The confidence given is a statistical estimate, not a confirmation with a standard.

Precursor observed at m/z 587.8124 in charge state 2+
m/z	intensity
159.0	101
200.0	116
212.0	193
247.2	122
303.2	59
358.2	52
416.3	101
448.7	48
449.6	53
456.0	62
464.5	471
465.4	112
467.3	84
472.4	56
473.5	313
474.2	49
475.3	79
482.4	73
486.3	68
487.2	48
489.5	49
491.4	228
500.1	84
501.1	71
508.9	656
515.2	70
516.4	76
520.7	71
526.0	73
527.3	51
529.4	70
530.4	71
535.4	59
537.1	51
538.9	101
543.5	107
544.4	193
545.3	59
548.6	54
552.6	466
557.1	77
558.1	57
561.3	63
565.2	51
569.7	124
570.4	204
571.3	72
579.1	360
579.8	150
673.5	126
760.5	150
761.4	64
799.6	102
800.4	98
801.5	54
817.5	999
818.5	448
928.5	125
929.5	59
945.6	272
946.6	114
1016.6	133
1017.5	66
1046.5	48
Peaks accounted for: y(2) +RK 303.2; y(3) +L 416.3; y(4) +Q 544.4; y(5) +E 673.5; y(6) +S 760.5; y(7) +G 817.5; y(8) +Q 945.6; y(8) 2+ 473.5; y(9) +A 1016.6; y(9) 2+ 508.9; y(10) 2+ +S 552.6; b(2) +AS 159.0; b(4) +AQ 358.2; y(7)-H2O 799.6; y(8)-NH3 928.5; y(8)-H2O 2+ 464.5; y(10)-H2O 2+ 543.5; b(3)-H2O 212.0; p-H2O 2+ 579.1; y(4) isotope 545.3; y(6) isotope 761.4; y(7) isotope 818.5; y(8)-NH3 isotope 929.5; y(8) isotope 946.6; y(9) isotope 1017.5
Top hit: ASAQGSEQLRK
Chance of being right: 70%
Close rivals: ASAQGSEQIRK (prob. 30%)
These differ only by I and L, which have the same mass.
Observed mass: 1173.610 Da

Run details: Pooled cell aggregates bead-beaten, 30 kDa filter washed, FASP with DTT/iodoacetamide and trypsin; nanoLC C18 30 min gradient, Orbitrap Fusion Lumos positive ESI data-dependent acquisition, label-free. Recorded for this sample: organism: enrichment culture (Acetobacterium wieringae and Comamonas sp.); material: cells; medium: H2/bicarbonate minimal medium; treatment: no isoprene; time: 10 days. Protein cleavage by trypsin. Instrument: Orbitrap Fusion Lumos; fragmentation: HCD. Fragments were measured at unit resolution, so match them within 0.5 m/z.